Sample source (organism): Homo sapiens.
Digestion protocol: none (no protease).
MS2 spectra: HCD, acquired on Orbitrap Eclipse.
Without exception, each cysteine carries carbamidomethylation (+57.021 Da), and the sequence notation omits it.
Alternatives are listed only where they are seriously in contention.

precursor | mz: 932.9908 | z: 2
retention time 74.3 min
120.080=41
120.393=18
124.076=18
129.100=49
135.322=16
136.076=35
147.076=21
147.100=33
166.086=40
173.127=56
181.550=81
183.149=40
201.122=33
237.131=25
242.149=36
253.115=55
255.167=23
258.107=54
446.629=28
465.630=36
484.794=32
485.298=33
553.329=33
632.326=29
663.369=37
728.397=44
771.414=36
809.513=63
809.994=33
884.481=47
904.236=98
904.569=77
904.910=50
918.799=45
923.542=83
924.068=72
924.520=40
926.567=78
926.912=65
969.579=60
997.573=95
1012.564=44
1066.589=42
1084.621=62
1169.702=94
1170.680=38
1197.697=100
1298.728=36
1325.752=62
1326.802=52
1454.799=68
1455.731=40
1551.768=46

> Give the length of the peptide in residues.
17 residues long.

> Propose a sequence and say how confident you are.
LSLPRFPSVSLQEASSF
Certainty: 0.99

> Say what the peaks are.
166.086	y1
253.115	y2
1551.768	y14
201.122	b2
997.573	b9
1084.621	b10
1197.697	b11
1325.752	b12
663.369	b12²⁺
1454.799	b13
1066.589	b10-H2O
173.127	a2
969.579	a9
1169.702	a11
120.080	F immonium

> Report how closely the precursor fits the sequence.
That is an error of -3.2 ppm, since the calculated m/z is 932.9938.

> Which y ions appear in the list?
y1, y2 and y14.

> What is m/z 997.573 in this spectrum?
Identity of m/z 997.573: b9 - the first 9 residues (LSLPRFPSV), charge 1+.